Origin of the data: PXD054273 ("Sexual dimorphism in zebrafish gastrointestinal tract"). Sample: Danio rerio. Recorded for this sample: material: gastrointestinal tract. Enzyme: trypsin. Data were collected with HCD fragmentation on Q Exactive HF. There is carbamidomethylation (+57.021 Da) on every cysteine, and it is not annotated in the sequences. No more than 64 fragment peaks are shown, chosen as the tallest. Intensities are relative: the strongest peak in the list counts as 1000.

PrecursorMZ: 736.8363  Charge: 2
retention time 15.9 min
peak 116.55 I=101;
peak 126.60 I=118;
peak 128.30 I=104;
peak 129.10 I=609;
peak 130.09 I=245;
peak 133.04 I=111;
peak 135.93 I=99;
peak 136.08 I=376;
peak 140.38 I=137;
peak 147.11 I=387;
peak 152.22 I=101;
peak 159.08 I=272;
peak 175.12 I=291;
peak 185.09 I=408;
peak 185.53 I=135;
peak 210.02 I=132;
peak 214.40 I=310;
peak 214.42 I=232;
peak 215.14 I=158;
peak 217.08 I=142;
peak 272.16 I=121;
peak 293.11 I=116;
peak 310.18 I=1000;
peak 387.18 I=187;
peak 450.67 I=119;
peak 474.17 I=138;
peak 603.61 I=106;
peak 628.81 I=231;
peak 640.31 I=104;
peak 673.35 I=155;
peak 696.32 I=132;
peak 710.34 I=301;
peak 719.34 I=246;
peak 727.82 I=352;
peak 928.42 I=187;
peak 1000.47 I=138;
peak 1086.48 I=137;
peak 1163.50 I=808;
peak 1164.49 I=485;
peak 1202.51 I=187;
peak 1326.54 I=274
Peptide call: TGLDSAW[Dioxidation]REDYK
Assignment confidence: fairly confident
PTMs: dioxidation on W7
Monoisotopic mass: 1471.6579 Da
Matched intensity: 53%
Protein's organism: Danio rerio
Residues the ladder does not order: T1-G2, S5-A6, R8-D10
Peak annotations: {"y1": 147.11, "y2": 310.18, "y5": 710.34, "y6": 928.42, "y8": 1086.48, "b2": 159.08, "b3": 272.16, "b4": 387.18, "b10": 1163.50, "b11": 1326.54, "y1-H2O": 129.10, "y1-NH3": 130.09, "p-H2O^2": 727.82, "imm(Y)": 136.08}